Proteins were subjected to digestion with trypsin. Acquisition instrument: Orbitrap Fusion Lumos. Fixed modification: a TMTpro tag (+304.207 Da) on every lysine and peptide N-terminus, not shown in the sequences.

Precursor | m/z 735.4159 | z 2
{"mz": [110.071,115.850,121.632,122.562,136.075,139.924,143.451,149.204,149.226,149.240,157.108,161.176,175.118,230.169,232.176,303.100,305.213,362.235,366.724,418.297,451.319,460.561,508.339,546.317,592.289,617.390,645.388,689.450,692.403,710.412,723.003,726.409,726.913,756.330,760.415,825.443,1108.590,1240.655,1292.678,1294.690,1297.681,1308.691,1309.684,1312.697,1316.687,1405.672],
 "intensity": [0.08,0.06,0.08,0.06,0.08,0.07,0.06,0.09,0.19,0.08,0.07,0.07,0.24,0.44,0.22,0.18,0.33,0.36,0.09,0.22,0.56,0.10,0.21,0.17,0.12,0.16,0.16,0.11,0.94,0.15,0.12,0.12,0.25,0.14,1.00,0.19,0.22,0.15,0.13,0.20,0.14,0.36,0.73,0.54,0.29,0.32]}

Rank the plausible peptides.
- GPSVDW(ox)GK, 0.90

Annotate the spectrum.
[(760.42, "b(5)"), (692.40, "y(3)-H2O"), (451.32, "y(1)"), (362.24, "b(1)"), (305.21, "intact tag"), (1108.59, "y(7)"), (508.34, "y(2)"), (825.44, "y(4)"), (546.32, "b(3)"), (617.39, "a(4)"), (645.39, "b(4)"), (710.41, "y(3)"), (726.41, "precursor-H2O++")]

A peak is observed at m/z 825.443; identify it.
At m/z 825.443: y(4), corresponding to the last 4 residues (DWGK), charge 1+.

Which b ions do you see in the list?
b1, b3, b4 and b5.